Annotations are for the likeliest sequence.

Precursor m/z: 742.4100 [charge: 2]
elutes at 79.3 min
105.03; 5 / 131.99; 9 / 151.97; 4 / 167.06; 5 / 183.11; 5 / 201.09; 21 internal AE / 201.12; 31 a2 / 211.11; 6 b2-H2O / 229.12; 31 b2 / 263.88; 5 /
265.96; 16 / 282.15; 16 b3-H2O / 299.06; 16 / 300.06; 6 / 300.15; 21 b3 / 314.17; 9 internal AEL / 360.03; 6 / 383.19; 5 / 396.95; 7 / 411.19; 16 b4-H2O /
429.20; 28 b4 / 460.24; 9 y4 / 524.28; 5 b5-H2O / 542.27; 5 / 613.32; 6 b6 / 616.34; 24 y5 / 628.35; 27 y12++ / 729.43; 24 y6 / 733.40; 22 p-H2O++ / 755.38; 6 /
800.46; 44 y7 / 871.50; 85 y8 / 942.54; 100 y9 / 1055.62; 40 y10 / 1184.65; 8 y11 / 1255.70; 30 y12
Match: EVAELAAAIRPSEK
P(correct): 99%
Mods: none
Precursor error: +0.8 ppm
Backbone bonds with an ion: 9 of 13
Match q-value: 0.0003
Taxon: Trypanosoma cruzi
Measured neutral mass: 1482.805 Da
Order taken from the database: E1-V2, P11-K14

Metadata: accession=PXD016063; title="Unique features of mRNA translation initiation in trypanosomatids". The study covers Leishmania tarentolae and Trypanosoma cruzi strain CL Brener. The proteins were cleaved with trypsin. What were the spectra measured on? Q Exactive.